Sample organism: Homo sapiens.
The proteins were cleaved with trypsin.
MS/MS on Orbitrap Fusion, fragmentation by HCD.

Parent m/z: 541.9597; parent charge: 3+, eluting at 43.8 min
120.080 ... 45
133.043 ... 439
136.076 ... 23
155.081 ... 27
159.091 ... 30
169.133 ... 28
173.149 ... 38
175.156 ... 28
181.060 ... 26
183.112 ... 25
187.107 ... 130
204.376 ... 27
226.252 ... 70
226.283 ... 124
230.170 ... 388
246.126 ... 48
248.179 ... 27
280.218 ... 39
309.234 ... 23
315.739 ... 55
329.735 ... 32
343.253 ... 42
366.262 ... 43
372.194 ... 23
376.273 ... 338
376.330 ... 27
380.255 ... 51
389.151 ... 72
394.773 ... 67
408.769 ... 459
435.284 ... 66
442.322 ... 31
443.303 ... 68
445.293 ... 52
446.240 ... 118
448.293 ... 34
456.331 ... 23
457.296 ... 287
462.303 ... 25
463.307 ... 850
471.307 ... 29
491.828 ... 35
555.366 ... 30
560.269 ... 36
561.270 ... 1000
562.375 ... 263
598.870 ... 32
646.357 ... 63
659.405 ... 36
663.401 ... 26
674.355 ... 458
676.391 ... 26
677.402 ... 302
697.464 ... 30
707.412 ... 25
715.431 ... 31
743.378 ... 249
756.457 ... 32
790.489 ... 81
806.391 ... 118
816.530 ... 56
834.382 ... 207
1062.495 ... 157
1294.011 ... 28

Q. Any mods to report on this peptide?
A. Yes. The peptide carries the following: a TMT 6/10/11-plex tag on the N-terminus, carbamidomethylation on C5 and a TMT 6/10/11-plex tag on K10.

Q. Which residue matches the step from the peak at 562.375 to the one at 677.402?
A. The difference is 115.027, which corresponds to aspartate (D), residue mass 115.027.

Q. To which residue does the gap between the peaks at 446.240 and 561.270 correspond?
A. The separation is 115.030, consistent with aspartate (D) at residue mass 115.027.

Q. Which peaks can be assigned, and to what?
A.
* 376.27 = y_1 +K(+229.16)
* 463.31 = y_2 +S
* 562.38 = y_3 +V
* 677.40 = y_4 +D
* 790.49 = y_5 +L
* 446.24 = b_2 +(+229.16)-TD
* 561.27 = b_3 +D
* 674.36 = b_4 +L
* 834.38 = b_5 +C(+57.02)
* 1062.50 = b_7 +LD
* 445.29 = y_2-H2O
* 646.36 = a_4
* 806.39 = a_5
* 187.11 = int(VS)
* 389.15 = int(DLC(+57.02))
* 133.04 = Imm-C(cam)
* 230.17 = intact tag

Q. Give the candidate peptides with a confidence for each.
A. (+229.16)-TDDLC(+57.02)LDVSK(+229.16)
ID confidence: very strong, 99%
Competing matches: n/a

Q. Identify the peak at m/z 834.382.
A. Ion b_5 is the peak at m/z 834.382: the first 5 residues (TDDLC), charge 1+.

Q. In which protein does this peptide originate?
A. Polypeptide N-acetylgalactosaminyltransferase 1 (GALNT1, Q10472), residues 478 to 487.